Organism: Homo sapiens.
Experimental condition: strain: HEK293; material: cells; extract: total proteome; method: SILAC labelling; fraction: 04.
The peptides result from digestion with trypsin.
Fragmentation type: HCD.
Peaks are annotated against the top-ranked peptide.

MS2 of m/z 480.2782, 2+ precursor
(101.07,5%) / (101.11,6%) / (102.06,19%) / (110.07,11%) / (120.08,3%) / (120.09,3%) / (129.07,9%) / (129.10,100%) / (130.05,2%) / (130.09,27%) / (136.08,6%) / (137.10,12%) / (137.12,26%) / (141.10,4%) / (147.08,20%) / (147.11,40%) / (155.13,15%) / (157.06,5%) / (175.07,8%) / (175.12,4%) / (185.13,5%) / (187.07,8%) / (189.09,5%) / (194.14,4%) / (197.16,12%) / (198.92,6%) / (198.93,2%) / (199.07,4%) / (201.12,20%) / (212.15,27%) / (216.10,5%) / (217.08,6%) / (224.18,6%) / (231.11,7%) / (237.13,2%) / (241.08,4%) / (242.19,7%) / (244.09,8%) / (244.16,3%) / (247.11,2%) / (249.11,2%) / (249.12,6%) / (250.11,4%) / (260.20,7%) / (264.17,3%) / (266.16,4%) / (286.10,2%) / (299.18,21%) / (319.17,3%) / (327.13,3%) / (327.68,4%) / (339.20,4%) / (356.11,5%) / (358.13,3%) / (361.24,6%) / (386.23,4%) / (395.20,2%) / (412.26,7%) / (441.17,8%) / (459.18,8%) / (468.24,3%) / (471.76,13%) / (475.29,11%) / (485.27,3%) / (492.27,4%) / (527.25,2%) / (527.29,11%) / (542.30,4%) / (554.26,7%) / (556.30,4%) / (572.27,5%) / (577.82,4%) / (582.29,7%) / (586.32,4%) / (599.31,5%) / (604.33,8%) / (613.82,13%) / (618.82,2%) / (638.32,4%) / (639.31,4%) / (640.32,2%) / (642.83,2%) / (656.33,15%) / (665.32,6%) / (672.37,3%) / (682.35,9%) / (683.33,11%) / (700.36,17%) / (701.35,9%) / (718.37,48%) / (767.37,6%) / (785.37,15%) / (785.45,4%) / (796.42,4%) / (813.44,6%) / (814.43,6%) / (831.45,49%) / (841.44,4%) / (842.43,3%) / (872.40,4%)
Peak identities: 101.11 [a(1)+]; 102.06 [imm. E]; 129.10 [y(1)-H2O+]; 130.09 [y(1)-NH3+]; 147.11 [y(1)+]; 224.18 [b(2)-H2O+]; 242.19 [b(2)+]; 260.20 [y(2)+]; 339.20 [b(3)-NH3+]; 358.13 [int. NEN]; 361.24 [y(3)+]; 459.18 [int. NENT]; 468.24 [b(4)-NH3+]; 471.76 [precursor-NH3++]; 475.29 [y(4)+]; 485.27 [b(4)+]; 582.29 [b(5)-NH3+]; 586.32 [y(5)-H2O+]; 599.31 [b(5)+]; 604.33 [y(5)+]; 672.37 [a(6)+]; 682.35 [b(6)-H2O+]; 683.33 [b(6)-NH3+]; 700.36 [b(6)+]; 701.35 [y(6)-NH3+]; 718.37 [y(6)+]; 785.45 [a(7)+]; 796.42 [b(7)-NH3+]; 813.44 [b(7)+]; 814.43 [y(7)-NH3+]; 831.45 [y(7)+]
Potential peptides:
1. KLNENTLK (confidence 99%)
PTMs: none
Monoisotopic mass: 958.5447 Da
Explained intensity: 50%
Measured neutral mass: 958.542 Da
Residues whose order the peaks leave open: none